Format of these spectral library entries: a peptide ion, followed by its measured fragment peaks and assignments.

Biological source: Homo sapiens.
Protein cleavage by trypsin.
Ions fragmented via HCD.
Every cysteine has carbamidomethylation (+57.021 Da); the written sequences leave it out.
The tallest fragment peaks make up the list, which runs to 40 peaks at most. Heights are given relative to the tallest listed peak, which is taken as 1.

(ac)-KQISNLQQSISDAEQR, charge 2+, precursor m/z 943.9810
110.071 <0.212>
126.091 <0.257>
129.103 <0.152>
143.118 <0.146> = a1
171.113 <0.305> = b1
175.120 <0.243> = y1
264.136 <0.199>
282.146 <0.199> = b2-NH3
299.174 <0.295> = b2
303.178 <0.338> = y2
384.265 <0.123> = a3
412.256 <0.392> = b3
444.593 <0.273>
503.255 <0.391> = y4
613.341 <0.136> = b5
681.284 <0.118>
698.443 <0.152>
705.316 <0.516> = y6
709.401 <0.138> = b6-NH3
726.433 <0.166>
818.435 <0.152>
854.500 <0.168>
905.463 <0.575>
926.997 <0.181>
935.017 <0.187>
935.474 <1.000> = precursor-NH3²⁺
936.001 <0.530>
1016.517 <0.135>
1033.534 <0.517>
1144.553 <0.130>
1161.602 <0.671>
1162.550 <0.341>
1274.649 <0.341> = y11
1275.700 <0.175>
1384.764 <0.148>
1388.754 <0.379>
1475.790 <0.754>
1508.749 <0.131>
1588.888 <0.479>
1716.949 <0.180>
Est. probability: 98%

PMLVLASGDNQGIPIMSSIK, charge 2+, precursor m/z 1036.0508
110.071 <0.053>
120.081 <0.160>
129.102 <0.056> = y1-H2O
130.086 <0.057> = y1-NH3
136.076 <0.136>
147.112 <0.067> = y1
153.102 <0.047>
159.091 <0.055>
201.105 <0.175> = a2
201.124 <0.124> = int SI
229.099 <0.436> = b2
284.123 <0.109>
342.183 <0.672> = b3
394.169 <0.049>
413.258 <0.149> = a4
434.260 <0.115> = y4
441.253 <0.418> = b4
538.309 <0.052>
554.335 <0.160> = b5
565.299 <0.140> = y5
625.370 <0.152> = b6
775.438 <1.000> = y7
775.587 <0.057>
777.420 <0.050>
945.541 <0.176> = y9
1075.602 <0.051>
1126.538 <0.051>
1163.580 <0.047>
1164.589 <0.050>
1166.546 <0.065> = b12-NH3
1187.614 <0.050>
1296.614 <0.062>
1359.690 <0.189> = y13
1360.675 <0.176>
1446.723 <0.378> = y14
1447.699 <0.224>
1517.759 <0.317> = y15
1630.861 <0.276>
1631.841 <0.213>
1730.893 <0.061>
Est. probability: 99%

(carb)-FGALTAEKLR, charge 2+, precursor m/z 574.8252
84.081 <0.396> = immonium K-NH3
86.097 <0.916> = immonium L/I
110.071 <0.130>
120.081 <0.998> = immonium F
129.102 <0.502>
130.087 <0.076>
136.076 <0.237>
147.113 <0.115>
157.133 <0.069>
159.092 <0.928>
163.087 <0.547> = a1
175.119 <0.559> = y1
186.087 <0.101>
186.123 <0.070>
191.081 <0.296> = b1
204.134 <0.406>
205.097 <0.409>
215.139 <0.069> = int LT
216.098 <0.109>
234.124 <0.078>
240.135 <0.093>
248.103 <0.948> = b2
276.134 <0.268>
288.203 <0.074> = y2
291.143 <0.215> = a3
319.140 <0.501> = b3
390.215 <0.406>
416.300 <0.214> = y3
460.371 <0.065>
461.251 <0.066>
479.788 <0.107> = y9²⁺
480.288 <0.124> = y9²⁺ iso1
532.290 <0.384>
545.341 <0.095> = y4
616.377 <0.413> = y5
717.423 <1.000> = y6
830.509 <0.462> = y7
831.500 <0.207>
901.547 <0.094> = y8
958.556 <0.336>
Est. probability: 99%

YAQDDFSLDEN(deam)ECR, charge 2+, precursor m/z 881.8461
120.081 <0.207> = immonium F
136.076 <0.403> = immonium Y
155.081 <0.240>
175.119 <0.132> = y1
200.102 <0.051> = int AQ
207.112 <0.297> = a2
227.066 <0.052>
235.108 <0.158> = b2
244.093 <0.068> = int QD
282.155 <0.054>
309.156 <0.138>
336.158 <0.713>
341.109 <0.117>
342.091 <0.057>
359.119 <0.173> = int QDD
363.167 <0.057> = b3
375.167 <0.050>
393.177 <0.225>
444.223 <0.048>
461.165 <0.053> = b4-NH3
490.229 <1.000>
579.217 <0.149> = y4
600.281 <0.057>
690.249 <0.126> = y5-H2O
708.260 <0.385> = y5
748.963 <0.045>
802.934 <0.048>
823.286 <0.456> = y6
936.366 <0.309> = y7
1023.402 <0.660> = y8
1146.558 <0.046>
1170.472 <0.348> = y9
1243.274 <0.044>
1246.643 <0.318>
1247.624 <0.124>
1274.622 <0.408>
1285.491 <0.140> = y10
1400.515 <0.217> = y11
1401.536 <0.067>
1428.709 <0.045>
Est. probability: 99%

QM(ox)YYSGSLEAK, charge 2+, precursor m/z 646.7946
129.102 <0.128> = y1-H2O
130.087 <0.071> = y1-NH3
136.076 <0.402> = immonium Y
147.113 <0.150> = y1
167.082 <0.103>
184.109 <0.069>
194.092 <0.031>
195.076 <0.305>
200.139 <0.034> = y2-H2O
218.150 <0.342> = y2
230.080 <0.111>
258.091 <0.088> = b2-H2O
259.074 <0.534> = b2-NH3
276.103 <0.142> = b2
294.951 <0.031>
299.140 <0.113>
315.039 <0.052>
329.180 <0.089> = y3-H2O
330.144 <0.060>
347.192 <0.104> = y3
394.142 <0.163>
422.138 <0.414> = b3-NH3
460.279 <0.078> = y4
496.995 <0.066>
547.305 <0.063> = y5
585.200 <0.060> = b4-NH3
604.330 <0.313> = y6
605.790 <0.248>
637.789 <1.000> = precursor-H2O²⁺
673.350 <0.034> = y7-H2O
691.362 <0.786> = y7
815.303 <0.031> = b7-H2O
836.411 <0.068> = y8-H2O
854.423 <0.544> = y8
865.410 <0.034>
980.445 <0.107>
981.444 <0.109>
993.431 <0.031>
1017.488 <0.545> = y9
1057.419 <0.135>
Est. probability: 99%